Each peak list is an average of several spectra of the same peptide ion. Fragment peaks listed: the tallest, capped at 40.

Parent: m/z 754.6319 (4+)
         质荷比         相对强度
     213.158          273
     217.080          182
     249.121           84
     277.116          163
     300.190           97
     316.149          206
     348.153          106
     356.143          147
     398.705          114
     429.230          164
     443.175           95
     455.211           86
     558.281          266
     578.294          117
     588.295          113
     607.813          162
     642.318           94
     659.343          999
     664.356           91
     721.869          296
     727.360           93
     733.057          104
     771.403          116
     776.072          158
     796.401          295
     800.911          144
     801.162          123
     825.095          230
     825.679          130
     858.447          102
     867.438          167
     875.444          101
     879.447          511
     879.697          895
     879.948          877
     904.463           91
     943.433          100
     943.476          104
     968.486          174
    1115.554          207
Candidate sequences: {"SPEEVFEALKN[Deamidated]QTVDLVFTAHPTQSAR": 0.65, "SPEEVFEALKNQ[Deamidated]TVDLVFTAHPTQSAR": 0.25}
Protein: Phosphoenolpyruvate carboxylase 1 (PEP1, P04711)
Location: 157-183
Taxon: Zea mays
Fragment assignments, assuming the first:
213.158 int LV
249.121 int FT
277.116 int FE
316.149 int TVD
348.153 int FEA
356.143 int PEE
398.705 y7²⁺
429.230 int TVDL
443.175 b4
455.211 int PEEV
558.281 y10²⁺
607.813 y11²⁺
642.318 y6-NH3
659.343 y6
664.356 y12²⁺
721.869 y13²⁺
771.403 y14²⁺
796.401 y7
858.447 y23³⁺
867.438 y8
943.476 y17²⁺
968.486 y9
1115.554 y10

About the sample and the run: The analysed material came from Zea mays. The technique used to fragment the peptides was CID.